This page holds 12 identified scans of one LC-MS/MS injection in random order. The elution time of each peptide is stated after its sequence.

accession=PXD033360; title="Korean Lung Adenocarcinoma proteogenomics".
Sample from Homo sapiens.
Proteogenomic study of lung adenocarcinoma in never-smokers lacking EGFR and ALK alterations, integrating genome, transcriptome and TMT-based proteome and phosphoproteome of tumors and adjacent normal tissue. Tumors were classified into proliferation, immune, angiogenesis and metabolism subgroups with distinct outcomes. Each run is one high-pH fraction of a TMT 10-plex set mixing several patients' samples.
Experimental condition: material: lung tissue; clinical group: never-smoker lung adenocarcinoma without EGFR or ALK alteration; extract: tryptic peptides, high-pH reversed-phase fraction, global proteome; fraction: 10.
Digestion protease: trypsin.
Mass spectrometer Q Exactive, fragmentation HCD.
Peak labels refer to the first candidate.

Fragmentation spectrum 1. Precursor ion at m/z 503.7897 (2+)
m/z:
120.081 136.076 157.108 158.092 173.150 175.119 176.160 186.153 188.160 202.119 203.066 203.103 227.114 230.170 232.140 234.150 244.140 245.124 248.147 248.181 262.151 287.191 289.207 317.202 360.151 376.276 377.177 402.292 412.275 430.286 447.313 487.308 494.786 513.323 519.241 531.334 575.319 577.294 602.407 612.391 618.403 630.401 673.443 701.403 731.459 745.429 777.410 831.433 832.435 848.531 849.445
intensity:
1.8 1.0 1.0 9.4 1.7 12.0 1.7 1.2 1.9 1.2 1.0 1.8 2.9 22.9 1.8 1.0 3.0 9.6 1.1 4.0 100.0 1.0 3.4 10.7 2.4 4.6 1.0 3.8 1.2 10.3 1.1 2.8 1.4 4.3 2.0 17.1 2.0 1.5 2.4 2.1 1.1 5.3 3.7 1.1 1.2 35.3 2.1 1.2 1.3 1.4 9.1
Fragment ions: y(1) 175.119, y(2) 262.151, y(3) 377.177, y(5) 577.294, b(1) 317.202, b(2) 430.286, b(3) 531.334, b(4) 630.401, b(5) 745.429, y(1)-H2O 157.108, y(1)-NH3 158.092, y(2)-H2O 244.140, y(2)-NH3 245.124, y(3)-NH3 360.151, b(2)-H2O 412.275, b(3)-H2O 513.323, b(4)-H2O 612.391, a(1) 289.207, a(2) 402.292, a(4) 602.407, parent-H2O++ 494.786, int(DS) 203.066, whole tag 230.170
Top hit: (+229.16)-SLTVDSR [confident, 99%]
Retention time: 87.6 min

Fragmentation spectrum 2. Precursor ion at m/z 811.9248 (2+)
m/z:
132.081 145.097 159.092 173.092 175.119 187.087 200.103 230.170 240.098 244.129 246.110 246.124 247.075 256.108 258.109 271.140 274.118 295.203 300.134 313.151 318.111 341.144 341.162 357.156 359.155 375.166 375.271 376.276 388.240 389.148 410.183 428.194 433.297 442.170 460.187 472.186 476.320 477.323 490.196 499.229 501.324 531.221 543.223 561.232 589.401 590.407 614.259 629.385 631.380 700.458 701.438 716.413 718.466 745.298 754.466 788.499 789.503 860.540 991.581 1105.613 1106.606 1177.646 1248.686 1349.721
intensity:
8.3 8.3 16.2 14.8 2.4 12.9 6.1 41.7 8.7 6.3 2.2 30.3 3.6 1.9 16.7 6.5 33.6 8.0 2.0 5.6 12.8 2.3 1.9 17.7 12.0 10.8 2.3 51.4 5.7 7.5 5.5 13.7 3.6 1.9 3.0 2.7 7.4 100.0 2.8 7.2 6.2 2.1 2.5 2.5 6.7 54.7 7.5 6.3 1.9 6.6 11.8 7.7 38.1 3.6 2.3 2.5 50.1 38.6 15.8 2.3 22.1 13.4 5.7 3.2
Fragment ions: y(1) 376.276, y(2) 477.323, y(3) 590.407, y(4) 718.466, y(5) 789.503, y(6) 860.540, y(7) 991.581, y(8) 1106.606, y(9) 1177.646, y(10) 1248.686, y(11) 1349.721, b(2) 274.118, b(3) 375.166, y(4)-H2O 700.458, y(4)-NH3 701.438, b(2)-H2O 256.108, b(3)-H2O 357.156, b(4)-H2O 428.194, b(5)-H2O 499.229, b(6)-H2O 614.259, b(7)-H2O 745.298, a(2) 246.124, int(TA-CO) 145.097, int(TA) 173.092, int(AQ) 200.103, int(TAA) 244.129, int(DM) 247.075, int(AAD) 258.109, int(AAQ) 271.140, int(ADM) 318.111, int(TAAD) 359.155, int(AADM) 389.148, W immonium 159.092, whole tag 230.170
Top hit: SWTAADMAAQITK(+229.16) [confident, 99%]
Retention time: 146.0 min

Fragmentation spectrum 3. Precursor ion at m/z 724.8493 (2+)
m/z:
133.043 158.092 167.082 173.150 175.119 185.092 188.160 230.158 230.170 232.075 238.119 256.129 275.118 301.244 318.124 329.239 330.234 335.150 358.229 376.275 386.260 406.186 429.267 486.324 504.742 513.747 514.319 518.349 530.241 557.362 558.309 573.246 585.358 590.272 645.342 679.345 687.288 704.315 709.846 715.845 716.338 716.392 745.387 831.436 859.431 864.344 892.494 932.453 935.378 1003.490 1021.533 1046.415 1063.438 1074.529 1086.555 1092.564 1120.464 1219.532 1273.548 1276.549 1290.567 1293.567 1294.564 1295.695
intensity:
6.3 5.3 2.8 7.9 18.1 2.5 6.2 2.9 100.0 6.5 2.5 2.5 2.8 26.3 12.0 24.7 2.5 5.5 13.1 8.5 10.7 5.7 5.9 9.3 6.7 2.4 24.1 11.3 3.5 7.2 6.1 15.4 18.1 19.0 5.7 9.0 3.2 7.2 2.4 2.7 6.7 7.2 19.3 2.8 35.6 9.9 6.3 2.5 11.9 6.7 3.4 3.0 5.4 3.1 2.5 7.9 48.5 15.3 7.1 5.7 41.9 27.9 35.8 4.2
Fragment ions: y(1) 175.119, y(2) 335.150, y(3) 406.186, y(5) 590.272, y(6) 704.315, y(7) 864.344, y(8) 935.378, y(9) 1063.438, y(10) 1120.464, b(1) 329.239, b(2) 386.260, b(3) 514.319, b(4) 585.358, b(5) 745.387, b(6) 859.431, y(1)-NH3 158.092, y(2)-NH3 318.124, y(5)-NH3 573.246, y(6)-NH3 687.288, y(9)-NH3 1046.415, a(1) 301.244, a(3) 486.324, a(4) 557.362, a(6) 831.436, parent-H2O++ 715.845, parent-NH3++ 716.338, int(PS-H2O) 167.082, int(PS) 185.092, int(AC(+57.02)) 232.075, int(PSA-H2O) 238.119, int(PSA) 256.129, C(cam) immonium 133.043, whole tag 230.170
Top hit: (+229.16)-VGQAC(+57.02)NPSAC(+57.02)R [confident, 99%]
Retention time: 76.4 min

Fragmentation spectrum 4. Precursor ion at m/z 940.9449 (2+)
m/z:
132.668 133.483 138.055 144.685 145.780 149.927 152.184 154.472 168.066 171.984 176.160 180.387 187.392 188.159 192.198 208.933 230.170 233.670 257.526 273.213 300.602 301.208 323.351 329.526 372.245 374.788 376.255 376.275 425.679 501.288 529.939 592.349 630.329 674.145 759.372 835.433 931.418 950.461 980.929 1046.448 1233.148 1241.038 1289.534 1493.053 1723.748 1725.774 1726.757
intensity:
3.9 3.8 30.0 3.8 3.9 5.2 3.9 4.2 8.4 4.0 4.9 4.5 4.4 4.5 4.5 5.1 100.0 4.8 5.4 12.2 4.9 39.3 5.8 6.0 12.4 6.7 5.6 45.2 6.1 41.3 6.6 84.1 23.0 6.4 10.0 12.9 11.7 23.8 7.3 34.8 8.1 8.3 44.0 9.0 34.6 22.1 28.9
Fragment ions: y(1) 376.275, y(3) 592.349, y(5) 835.433, y(6) 950.461, b(1) 301.208, b(2) 372.245, b(3) 501.288, b(4) 630.329, b(5) 759.372, b(7) 931.418, b(8) 1046.448, b(10) 1289.534, a(1) 273.213, whole tag 230.170
Top hit: (+229.16)-AAEEQ(+0.98)GDDQDSEK(+229.16) [confident, 99%]
Retention time: 80.9 min

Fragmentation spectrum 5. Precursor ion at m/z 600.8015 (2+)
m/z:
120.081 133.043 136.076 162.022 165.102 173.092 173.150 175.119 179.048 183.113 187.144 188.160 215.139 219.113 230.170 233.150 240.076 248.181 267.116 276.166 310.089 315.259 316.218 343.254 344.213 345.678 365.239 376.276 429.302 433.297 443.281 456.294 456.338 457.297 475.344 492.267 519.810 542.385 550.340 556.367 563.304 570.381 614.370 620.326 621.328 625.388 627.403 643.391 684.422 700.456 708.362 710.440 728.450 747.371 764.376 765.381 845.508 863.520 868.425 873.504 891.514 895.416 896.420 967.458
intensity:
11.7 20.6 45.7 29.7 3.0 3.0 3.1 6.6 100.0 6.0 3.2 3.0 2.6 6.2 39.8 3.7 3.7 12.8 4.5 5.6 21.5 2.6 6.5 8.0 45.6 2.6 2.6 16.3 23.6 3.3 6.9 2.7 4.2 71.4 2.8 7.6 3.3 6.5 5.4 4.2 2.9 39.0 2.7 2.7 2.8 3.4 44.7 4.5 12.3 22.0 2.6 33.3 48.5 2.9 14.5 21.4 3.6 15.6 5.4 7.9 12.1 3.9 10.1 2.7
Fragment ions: y(1) 179.048, y(2) 310.089, b(1) 344.213, b(2) 457.297, b(3) 570.381, b(4) 627.403, b(5) 728.450, b(6) 891.514, b(5)-H2O 710.440, b(6)-H2O 873.504, a(1) 316.218, a(2) 429.302, a(3) 542.385, a(5) 700.456, a(6) 863.520, C(cam) immonium 133.043, Y immonium 136.076, whole tag 230.170
Top hit: (+229.16)-NLIGTYMC(+57.02) [confident, 99%]
Retention time: 155.2 min

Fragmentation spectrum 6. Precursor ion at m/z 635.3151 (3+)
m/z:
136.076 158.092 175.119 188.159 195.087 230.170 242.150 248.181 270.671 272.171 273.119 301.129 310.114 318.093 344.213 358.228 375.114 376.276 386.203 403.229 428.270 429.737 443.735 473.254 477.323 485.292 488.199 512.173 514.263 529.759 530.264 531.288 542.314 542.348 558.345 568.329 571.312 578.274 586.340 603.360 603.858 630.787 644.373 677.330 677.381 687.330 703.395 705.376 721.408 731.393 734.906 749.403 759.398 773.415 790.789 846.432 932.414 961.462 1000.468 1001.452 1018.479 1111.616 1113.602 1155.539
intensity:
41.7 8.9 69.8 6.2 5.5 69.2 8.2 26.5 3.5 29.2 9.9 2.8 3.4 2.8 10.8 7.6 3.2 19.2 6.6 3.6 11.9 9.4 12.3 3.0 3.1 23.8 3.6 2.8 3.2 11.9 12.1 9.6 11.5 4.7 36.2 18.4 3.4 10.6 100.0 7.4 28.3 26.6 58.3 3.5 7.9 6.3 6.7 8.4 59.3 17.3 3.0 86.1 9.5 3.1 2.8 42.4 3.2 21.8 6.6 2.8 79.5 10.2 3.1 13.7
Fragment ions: y(1) 175.119, y(3) 403.229, y(4) 531.288, y(5) 644.373, y(6) 759.398, y(7) 846.432, y(8) 961.462, y(9) 1018.479, y(10) 1155.539, y(10)++ 578.274, b(2) 428.270, b(3) 485.292, b(4) 586.340, b(5) 749.403, b(6)++ 443.735, b(8)++ 529.759, b(10)++ 630.787, b(11)++ 687.330, y(1)-NH3 158.092, y(2)-NH3 273.119, y(3)-NH3 386.203, y(4)-NH3 514.263, y(9)-H2O 1000.468, y(9)-NH3 1001.452, b(4)-H2O 568.329, b(5)-H2O 731.393, a(4) 558.345, a(5) 721.408, int(HG) 195.087, int(LQ) 242.150, int(YH) 301.129, int(HGD) 310.114, int(DSD) 318.093, int(GDSD) 375.114, Y immonium 136.076, whole tag 230.170, b(8)++ isotope 530.264
Top hit: (+229.16)-PTGTYHGDSDLQLDR [confident, 99%]
Retention time: 101.9 min

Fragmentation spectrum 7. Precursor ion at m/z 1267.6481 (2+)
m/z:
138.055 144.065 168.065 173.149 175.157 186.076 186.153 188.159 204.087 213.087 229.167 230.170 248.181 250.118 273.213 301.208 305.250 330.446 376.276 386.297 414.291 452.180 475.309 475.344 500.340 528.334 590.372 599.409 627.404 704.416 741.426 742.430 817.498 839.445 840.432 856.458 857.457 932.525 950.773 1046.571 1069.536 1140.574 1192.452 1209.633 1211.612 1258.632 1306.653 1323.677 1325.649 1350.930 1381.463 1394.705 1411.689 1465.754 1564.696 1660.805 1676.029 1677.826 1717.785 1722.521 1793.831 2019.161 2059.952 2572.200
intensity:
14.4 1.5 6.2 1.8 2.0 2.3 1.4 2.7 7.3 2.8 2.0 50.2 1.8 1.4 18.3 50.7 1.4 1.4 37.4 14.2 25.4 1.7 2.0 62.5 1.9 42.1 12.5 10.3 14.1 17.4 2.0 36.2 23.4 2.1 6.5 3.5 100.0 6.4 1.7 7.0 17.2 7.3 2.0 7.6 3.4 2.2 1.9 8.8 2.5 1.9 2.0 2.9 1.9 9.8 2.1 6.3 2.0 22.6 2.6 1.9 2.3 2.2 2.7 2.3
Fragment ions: y(1) 376.276, y(2) 475.344, y(3) 590.372, y(4) 704.416, y(5) 817.498, y(6) 932.525, y(7) 1046.571, y(8) 1209.633, y(9) 1323.677, y(10) 1394.705, y(11) 1465.754, y(13) 1677.826, b(1) 301.208, b(2) 414.291, b(3) 528.334, b(4) 627.404, b(5) 742.430, b(6) 857.457, b(8) 1069.536, b(9) 1140.574, b(10) 1211.612, b(11) 1325.649, b(14) 1717.785, b(17) 2059.952, y(9)-NH3 1306.653, y(13)-NH3 1660.805, b(6)-H2O 839.445, b(6)-NH3 840.432, a(1) 273.213, a(2) 386.297, a(3) 500.340, a(4) 599.409, parent-H2O++ 1258.632, int(DP) 213.087, whole tag 230.170
Top hit: (+229.16)-AINVDDPDAANYNDINDVK(+229.16) [confident, 99%]
Retention time: 141.7 min

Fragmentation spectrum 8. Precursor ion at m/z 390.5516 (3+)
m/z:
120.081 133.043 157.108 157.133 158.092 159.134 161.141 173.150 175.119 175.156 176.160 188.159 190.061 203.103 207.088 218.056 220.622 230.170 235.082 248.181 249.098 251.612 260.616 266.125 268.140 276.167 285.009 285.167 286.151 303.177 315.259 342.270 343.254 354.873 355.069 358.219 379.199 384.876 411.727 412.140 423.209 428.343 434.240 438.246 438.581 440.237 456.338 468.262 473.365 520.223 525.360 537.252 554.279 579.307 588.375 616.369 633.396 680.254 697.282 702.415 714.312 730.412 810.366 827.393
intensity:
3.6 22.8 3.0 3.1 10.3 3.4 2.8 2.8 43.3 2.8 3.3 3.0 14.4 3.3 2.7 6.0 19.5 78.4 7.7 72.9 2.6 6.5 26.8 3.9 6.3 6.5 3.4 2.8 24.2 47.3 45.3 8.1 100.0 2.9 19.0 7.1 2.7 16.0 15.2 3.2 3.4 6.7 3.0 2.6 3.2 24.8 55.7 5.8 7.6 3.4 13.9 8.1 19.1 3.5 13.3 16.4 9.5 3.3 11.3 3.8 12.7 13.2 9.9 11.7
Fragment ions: y(1) 175.119, y(2) 303.177, y(3) 440.237, y(3)++ 220.622, y(4) 554.279, y(5) 714.312, y(6) 827.393, b(1) 343.254, b(2) 456.338, b(3) 616.369, b(4) 730.412, b(5)++ 434.240, y(1)-H2O 157.108, y(1)-NH3 158.092, y(2)-H2O 285.167, y(2)-NH3 286.151, y(3)-NH3 423.209, y(4)-NH3 537.252, y(5)-NH3 697.282, y(6)-NH3 810.366, a(1) 315.259, a(2) 428.343, a(3) 588.375, a(4) 702.415, parent-NH3+++ 384.876, int(HQ) 266.125, int(C(+57.02)NH) 412.140, C(cam) immonium 133.043, whole tag 230.170
Top hit: (+229.16)-ILC(+57.02)NHQR [confident, 99%]
Retention time: 71.1 min

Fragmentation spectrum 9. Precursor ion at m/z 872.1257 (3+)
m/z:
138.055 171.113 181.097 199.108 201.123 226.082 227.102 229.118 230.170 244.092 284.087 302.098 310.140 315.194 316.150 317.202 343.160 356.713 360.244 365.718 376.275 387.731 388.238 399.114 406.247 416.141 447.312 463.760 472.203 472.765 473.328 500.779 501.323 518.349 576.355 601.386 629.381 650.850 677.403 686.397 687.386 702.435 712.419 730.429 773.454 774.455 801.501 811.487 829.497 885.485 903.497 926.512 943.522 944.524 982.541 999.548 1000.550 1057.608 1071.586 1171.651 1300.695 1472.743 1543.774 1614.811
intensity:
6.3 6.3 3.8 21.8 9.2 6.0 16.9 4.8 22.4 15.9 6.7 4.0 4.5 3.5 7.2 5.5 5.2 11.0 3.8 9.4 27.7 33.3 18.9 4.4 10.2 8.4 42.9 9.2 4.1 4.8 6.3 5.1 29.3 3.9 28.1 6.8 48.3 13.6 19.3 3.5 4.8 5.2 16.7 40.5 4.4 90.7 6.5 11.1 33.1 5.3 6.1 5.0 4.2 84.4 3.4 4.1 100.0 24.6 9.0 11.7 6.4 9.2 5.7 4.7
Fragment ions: y(1) 376.275, y(2) 447.312, y(3) 576.355, y(4) 677.403, y(5) 774.455, y(5)++ 387.731, y(6) 903.497, y(7) 1000.550, y(7)++ 500.779, y(8) 1071.586, b(1) 317.202, b(2) 388.238, b(3) 501.323, b(4) 629.381, b(5) 730.429, b(6) 829.497, b(7) 944.524, b(8) 1057.608, b(9) 1171.651, b(10) 1300.695, b(12) 1472.743, b(13) 1543.774, b(14) 1614.811, y(6)-H2O 885.485, y(7)-H2O 982.541, b(5)-H2O 712.419, b(6)-H2O 811.487, b(7)-H2O 926.512, a(2) 360.244, a(3) 473.328, a(4) 601.386, a(5) 702.435, a(6) 801.501, int(PT-CO) 171.113, int(PT-H2O) 181.097, int(PT) 199.108, int(TV) 201.123, int(NE-H2O) 226.082, int(PE) 227.102, int(DL) 229.118, int(NE) 244.092, int(EGD-H2O) 284.087, int(EGD) 302.098, int(TVD) 316.150, int(DLN) 343.160, int(NEGD) 416.141, int(DLNE) 472.203, whole tag 230.170
Top hit: (+229.16)-SALQTVDLNEGDAAPEPTEAK(+229.16) [confident, 99%]
Retention time: 136.6 min

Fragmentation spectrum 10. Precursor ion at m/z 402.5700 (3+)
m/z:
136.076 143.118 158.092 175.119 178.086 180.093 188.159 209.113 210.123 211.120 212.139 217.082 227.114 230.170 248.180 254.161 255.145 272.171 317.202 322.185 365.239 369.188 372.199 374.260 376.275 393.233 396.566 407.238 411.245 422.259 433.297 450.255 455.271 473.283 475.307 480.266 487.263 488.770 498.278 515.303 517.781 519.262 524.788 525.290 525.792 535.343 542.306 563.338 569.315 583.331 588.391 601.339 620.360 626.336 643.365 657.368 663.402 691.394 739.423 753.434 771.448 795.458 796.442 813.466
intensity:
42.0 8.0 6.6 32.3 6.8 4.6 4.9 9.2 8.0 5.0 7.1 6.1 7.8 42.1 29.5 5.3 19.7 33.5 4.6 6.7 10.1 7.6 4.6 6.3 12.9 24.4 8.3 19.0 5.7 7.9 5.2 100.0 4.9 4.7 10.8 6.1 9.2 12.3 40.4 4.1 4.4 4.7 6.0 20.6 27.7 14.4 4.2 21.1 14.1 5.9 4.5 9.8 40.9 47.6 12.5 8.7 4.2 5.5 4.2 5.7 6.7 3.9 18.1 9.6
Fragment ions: y(1) 175.119, y(2) 272.171, y(4) 515.303, y(6) 643.365, y(6)++ 322.185, y(8) 813.466, y(8)++ 407.238, b(1) 393.233, b(2) 450.255, b(3) 563.338, b(4) 620.360, b(5) 691.394, y(1)-NH3 158.092, y(2)-H2O 254.161, y(2)-NH3 255.145, y(3)-NH3 411.245, y(4)-NH3 498.278, y(5)-NH3 569.315, y(6)-NH3 626.336, y(7)-NH3 739.423, y(8)-H2O 795.458, y(8)-NH3 796.442, a(1) 365.239, a(2) 422.259, a(3) 535.343, a(5) 663.402, parent-H2O+++ 396.566, int(GASR) 372.199, Y immonium 136.076, whole tag 230.170
Top hit: (+229.16)-YGLGASRPR [confident, 99%]
Retention time: 78.6 min

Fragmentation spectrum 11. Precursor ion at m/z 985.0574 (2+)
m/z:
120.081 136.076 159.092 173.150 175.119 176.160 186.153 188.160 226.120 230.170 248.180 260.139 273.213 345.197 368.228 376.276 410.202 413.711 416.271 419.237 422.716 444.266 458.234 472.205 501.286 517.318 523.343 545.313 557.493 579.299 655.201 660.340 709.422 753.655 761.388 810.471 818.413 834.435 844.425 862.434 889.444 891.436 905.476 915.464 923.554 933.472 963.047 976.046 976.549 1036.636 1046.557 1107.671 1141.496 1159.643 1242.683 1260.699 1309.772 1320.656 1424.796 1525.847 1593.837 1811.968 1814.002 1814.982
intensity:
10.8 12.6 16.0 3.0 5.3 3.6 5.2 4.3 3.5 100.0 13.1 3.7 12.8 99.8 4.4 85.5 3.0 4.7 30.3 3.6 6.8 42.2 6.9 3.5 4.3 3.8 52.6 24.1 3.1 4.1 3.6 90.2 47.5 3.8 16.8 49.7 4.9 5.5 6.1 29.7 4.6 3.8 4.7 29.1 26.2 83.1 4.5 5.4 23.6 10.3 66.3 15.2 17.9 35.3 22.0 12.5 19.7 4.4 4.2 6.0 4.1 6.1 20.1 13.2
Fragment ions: y(1) 376.276, y(2) 523.343, y(3) 709.422, y(4) 810.471, y(5) 923.554, y(6) 1036.636, y(7) 1107.671, y(9) 1309.772, y(10) 1424.796, y(11) 1525.847, b(1) 345.197, b(2) 444.266, b(3) 545.313, b(4) 660.340, b(5) 761.388, b(6) 862.434, b(7) 933.472, b(8) 1046.557, b(9) 1159.643, b(10) 1260.699, b(12) 1593.837, b(6)-H2O 844.425, b(7)-H2O 915.464, b(10)-H2O 1242.683, a(2) 416.271, a(3) 517.318, a(6) 834.435, a(7) 905.476, parent-H2O++ 976.046, parent-NH3++ 976.549, F immonium 120.081, W immonium 159.092, whole tag 230.170
Top hit: (+229.16)-DVTDTTALITWFK(+229.16) [confident, 99%]
Retention time: 171.6 min

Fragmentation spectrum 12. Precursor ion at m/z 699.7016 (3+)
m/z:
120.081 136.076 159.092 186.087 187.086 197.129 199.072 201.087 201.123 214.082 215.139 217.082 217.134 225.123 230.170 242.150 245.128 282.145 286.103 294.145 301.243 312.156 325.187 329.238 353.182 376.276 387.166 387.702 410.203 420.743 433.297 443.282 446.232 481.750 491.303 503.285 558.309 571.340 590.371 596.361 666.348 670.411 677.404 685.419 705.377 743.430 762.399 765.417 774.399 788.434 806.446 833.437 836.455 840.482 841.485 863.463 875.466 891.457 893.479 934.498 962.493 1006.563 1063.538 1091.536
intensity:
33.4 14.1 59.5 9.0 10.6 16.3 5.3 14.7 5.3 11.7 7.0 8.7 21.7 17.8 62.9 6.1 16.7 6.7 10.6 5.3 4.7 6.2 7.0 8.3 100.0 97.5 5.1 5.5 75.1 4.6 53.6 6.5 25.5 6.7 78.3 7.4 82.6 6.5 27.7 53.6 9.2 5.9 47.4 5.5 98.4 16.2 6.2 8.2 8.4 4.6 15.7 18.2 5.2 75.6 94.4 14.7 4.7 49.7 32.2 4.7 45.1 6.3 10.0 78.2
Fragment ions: y(1) 376.276, y(2) 491.303, y(3) 590.371, y(4) 677.404, y(5) 806.446, y(6) 893.479, y(7) 1006.563, b(1) 329.238, b(2) 443.282, b(3) 558.309, b(4) 705.377, b(5) 891.457, b(6) 962.493, b(7) 1091.536, y(5)-H2O 788.434, y(6)-H2O 875.466, a(1) 301.243, a(5) 863.463, a(6) 934.498, a(7) 1063.538, int(SE-H2O) 199.072, int(AE) 201.087, int(IS) 201.123, int(SE) 217.082, int(WAE) 387.166, F immonium 120.081, W immonium 159.092, whole tag 230.170
Top hit: (+229.16)-VNDFWAEISESVDK(+229.16) [confident, 99%]
Retention time: 170.1 min